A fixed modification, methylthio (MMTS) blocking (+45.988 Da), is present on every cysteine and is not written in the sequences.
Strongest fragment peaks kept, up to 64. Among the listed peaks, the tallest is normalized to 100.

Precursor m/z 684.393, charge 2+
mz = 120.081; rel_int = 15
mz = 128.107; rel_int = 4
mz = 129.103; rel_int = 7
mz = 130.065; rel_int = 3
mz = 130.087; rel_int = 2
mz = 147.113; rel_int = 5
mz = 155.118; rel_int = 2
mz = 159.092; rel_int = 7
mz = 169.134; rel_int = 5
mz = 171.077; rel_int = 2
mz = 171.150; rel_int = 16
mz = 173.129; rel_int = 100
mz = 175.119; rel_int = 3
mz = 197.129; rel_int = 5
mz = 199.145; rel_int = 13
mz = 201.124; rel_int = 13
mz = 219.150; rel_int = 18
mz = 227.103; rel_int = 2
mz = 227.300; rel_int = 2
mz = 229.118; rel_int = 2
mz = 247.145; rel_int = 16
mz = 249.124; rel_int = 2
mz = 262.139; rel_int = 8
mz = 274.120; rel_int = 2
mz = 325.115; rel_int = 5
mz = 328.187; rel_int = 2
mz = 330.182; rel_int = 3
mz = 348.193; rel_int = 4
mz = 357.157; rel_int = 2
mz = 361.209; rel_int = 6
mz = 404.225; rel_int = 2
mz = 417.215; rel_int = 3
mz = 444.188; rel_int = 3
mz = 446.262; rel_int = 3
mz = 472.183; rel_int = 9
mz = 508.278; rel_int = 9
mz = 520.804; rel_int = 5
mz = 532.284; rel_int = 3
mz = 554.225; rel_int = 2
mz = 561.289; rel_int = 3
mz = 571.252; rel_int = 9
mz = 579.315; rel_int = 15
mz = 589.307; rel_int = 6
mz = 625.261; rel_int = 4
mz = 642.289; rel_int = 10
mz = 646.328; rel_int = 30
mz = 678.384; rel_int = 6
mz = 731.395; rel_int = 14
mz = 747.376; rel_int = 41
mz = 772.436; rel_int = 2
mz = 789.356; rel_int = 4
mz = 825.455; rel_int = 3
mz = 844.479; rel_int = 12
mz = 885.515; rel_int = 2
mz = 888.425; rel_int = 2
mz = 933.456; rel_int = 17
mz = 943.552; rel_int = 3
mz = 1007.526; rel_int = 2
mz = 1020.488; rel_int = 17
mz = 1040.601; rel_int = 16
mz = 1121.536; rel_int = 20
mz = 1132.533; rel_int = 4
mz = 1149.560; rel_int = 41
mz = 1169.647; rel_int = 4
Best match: VVEPVIGLDGIEK
ID confidence: almost certain
PTMs: none; Molecular formula: C62H106N14O20; Share of listed intensity explained: 17%
What each peak is:
mz = 120.081; rel_int = 15; id = unassigned
mz = 128.107; rel_int = 4; id = unassigned
mz = 129.103; rel_int = 7; id = y1-H2O
mz = 130.065; rel_int = 3; id = unassigned
mz = 130.087; rel_int = 2; id = y1-NH3
mz = 147.113; rel_int = 5; id = y1
mz = 155.118; rel_int = 2; id = unassigned
mz = 159.092; rel_int = 7; id = unassigned
mz = 169.134; rel_int = 5; id = unassigned
mz = 171.077; rel_int = 2; id = unassigned
mz = 171.150; rel_int = 16; id = a2
mz = 173.129; rel_int = 100; id = unassigned
mz = 175.119; rel_int = 3; id = unassigned
mz = 197.129; rel_int = 5; id = unassigned
mz = 199.145; rel_int = 13; id = b2
mz = 201.124; rel_int = 13; id = unassigned
mz = 219.150; rel_int = 18; id = unassigned
mz = 227.103; rel_int = 2; id = unassigned
mz = 227.300; rel_int = 2; id = unassigned
mz = 229.118; rel_int = 2; id = unassigned
mz = 247.145; rel_int = 16; id = unassigned
mz = 249.124; rel_int = 2; id = unassigned
mz = 262.139; rel_int = 8; id = unassigned
mz = 274.120; rel_int = 2; id = unassigned
mz = 325.115; rel_int = 5; id = unassigned
mz = 328.187; rel_int = 2; id = b3
mz = 330.182; rel_int = 3; id = unassigned
mz = 348.193; rel_int = 4; id = unassigned
mz = 357.157; rel_int = 2; id = unassigned
mz = 361.209; rel_int = 6; id = unassigned
mz = 404.225; rel_int = 2; id = unassigned
mz = 417.215; rel_int = 3; id = unassigned
mz = 444.188; rel_int = 3; id = unassigned
mz = 446.262; rel_int = 3; id = y4
mz = 472.183; rel_int = 9; id = unassigned
mz = 508.278; rel_int = 9; id = unassigned
mz = 520.804; rel_int = 5; id = y10++
mz = 532.284; rel_int = 3; id = unassigned
mz = 554.225; rel_int = 2; id = unassigned
mz = 561.289; rel_int = 3; id = y5
mz = 571.252; rel_int = 9; id = unassigned
mz = 579.315; rel_int = 15; id = unassigned
mz = 589.307; rel_int = 6; id = unassigned
mz = 625.261; rel_int = 4; id = unassigned
mz = 642.289; rel_int = 10; id = unassigned
mz = 646.328; rel_int = 30; id = unassigned
mz = 678.384; rel_int = 6; id = unassigned
mz = 731.395; rel_int = 14; id = y7
mz = 747.376; rel_int = 41; id = unassigned
mz = 772.436; rel_int = 2; id = unassigned
mz = 789.356; rel_int = 4; id = unassigned
mz = 825.455; rel_int = 3; id = unassigned
mz = 844.479; rel_int = 12; id = y8
mz = 885.515; rel_int = 2; id = unassigned
mz = 888.425; rel_int = 2; id = unassigned
mz = 933.456; rel_int = 17; id = unassigned
mz = 943.552; rel_int = 3; id = y9
mz = 1007.526; rel_int = 2; id = unassigned
mz = 1020.488; rel_int = 17; id = unassigned
mz = 1040.601; rel_int = 16; id = y10
mz = 1121.536; rel_int = 20; id = unassigned
mz = 1132.533; rel_int = 4; id = unassigned
mz = 1149.560; rel_int = 41; id = unassigned
mz = 1169.647; rel_int = 4; id = y11

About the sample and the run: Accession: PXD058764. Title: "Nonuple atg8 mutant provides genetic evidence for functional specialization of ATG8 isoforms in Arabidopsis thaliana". The sample was prepared from Arabidopsis thaliana. Sample details: strain: Col-0; material: seedlings, 7-day-old; extract: streptavidin pull-down of biotinylated proteins, on-bead trypsin digest. The digestion used trypsin. MS/MS on Orbitrap Exploris 480, fragmentation by HCD.